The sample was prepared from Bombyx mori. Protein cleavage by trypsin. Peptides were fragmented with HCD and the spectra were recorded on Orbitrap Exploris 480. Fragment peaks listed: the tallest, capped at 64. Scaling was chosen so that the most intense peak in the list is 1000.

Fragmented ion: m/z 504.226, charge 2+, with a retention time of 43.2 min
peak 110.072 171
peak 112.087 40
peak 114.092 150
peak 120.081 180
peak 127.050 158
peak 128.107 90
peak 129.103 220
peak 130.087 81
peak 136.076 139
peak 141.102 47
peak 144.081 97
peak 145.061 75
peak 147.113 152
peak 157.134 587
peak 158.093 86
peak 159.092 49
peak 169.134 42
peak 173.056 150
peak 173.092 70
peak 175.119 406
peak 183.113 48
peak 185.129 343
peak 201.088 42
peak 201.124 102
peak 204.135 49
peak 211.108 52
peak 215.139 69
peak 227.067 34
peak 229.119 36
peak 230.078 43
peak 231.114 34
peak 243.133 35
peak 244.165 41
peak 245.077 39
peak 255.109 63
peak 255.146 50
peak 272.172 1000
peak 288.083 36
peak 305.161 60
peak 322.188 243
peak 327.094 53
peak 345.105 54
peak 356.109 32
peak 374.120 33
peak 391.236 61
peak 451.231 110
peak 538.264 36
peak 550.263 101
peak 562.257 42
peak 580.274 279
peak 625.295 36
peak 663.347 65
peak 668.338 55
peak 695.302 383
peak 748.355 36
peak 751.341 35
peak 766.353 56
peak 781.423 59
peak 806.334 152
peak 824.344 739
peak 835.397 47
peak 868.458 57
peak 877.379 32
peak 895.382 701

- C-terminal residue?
  R, arginine.

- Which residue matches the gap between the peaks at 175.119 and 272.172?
  With a residue mass of 97.053, proline (P) matches the gap of 97.053.

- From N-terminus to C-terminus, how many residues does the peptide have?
  It has 9 residues.

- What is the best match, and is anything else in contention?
  GDGDLYDPR
Chance of being right: 99%

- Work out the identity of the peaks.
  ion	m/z
y1	175.119
y2	272.172
y4	550.263
y5	663.347
y7	835.397
b2	173.056
b3	230.078
b4	345.105
y1-NH3	158.093
y2-NH3	255.146
b4-H2O	327.094
a2	145.061
internal DGD	288.083
imm(R-NH3)	112.087
imm(Y)	136.076

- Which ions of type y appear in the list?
  y1, y2, y4, y5 and y7.

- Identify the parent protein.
  Uncharacterized protein (A0A8R2M8C2), residues 544 to 552 (other genes whose proteins hold it: 2).

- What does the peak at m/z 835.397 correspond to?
  The ion observed at m/z 835.397 is y7. It represents the last 7 residues (GDLYDPR), charge 1+.